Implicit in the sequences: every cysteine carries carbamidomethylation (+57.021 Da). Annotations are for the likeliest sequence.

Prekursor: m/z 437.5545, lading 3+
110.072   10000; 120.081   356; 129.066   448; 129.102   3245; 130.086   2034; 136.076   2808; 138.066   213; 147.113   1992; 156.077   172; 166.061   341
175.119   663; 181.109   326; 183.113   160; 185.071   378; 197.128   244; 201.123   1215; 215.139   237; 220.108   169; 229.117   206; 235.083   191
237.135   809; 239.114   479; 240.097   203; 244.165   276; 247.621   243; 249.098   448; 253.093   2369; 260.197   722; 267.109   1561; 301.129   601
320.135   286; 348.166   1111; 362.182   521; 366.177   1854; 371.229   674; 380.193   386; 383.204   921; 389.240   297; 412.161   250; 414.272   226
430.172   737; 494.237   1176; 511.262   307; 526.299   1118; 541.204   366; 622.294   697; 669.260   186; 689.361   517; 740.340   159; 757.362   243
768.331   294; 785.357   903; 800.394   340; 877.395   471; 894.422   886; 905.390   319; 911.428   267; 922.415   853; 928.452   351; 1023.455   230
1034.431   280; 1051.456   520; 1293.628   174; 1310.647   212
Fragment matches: 147.113 y1; 260.197 y2; 389.240 y3; 526.299 y4; 689.361 y5; 253.093 b2; 366.177 b3; 494.237 b4; 247.621 b4 2+; 622.294 b5; 785.357 b6; 922.415 b7; 1051.456 b8; 129.102 y1-H2O; 130.086 y1-NH3; 371.229 y3-H2O; 800.394 y6-NH3; 928.452 y7-NH3; 235.083 b2-H2O; 348.166 b3-H2O; 768.331 b6-NH3; 905.390 b7-NH3; 1034.431 b8-NH3; 757.362 a6; 894.422 a7; 1310.647 prec; 201.123 int(DL-CO); 229.117 int(DL); 239.114 int(HE-CO); 249.098 int(HE-H2O); 267.109 int(HE); 301.129 int(YH); 362.182 int(HEI-H2O); 380.193 int(HEI); 412.161 int(YHE-H2O); 430.172 int(YHE); 110.072 imm. H; 136.076 imm. Y
Match: HDLQQYHEIK
Certainty: 0.99
Mods: none; Chemical formula: C58H87N17O18; Precursor error: +0.1 ppm; Bonds covered: 8 of 9; Residues whose order the peaks leave open: H1-D2

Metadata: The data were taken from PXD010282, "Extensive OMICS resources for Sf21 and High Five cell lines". The study's record names Spodoptera frugiperda and Trichoplusia ni. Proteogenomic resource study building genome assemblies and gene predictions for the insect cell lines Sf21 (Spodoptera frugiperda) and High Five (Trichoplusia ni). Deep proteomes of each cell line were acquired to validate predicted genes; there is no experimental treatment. The proteins underwent trypsin digestion. The peak lists were processed by MaxQuant, which moves fragments of known charge to their 1+ m/z.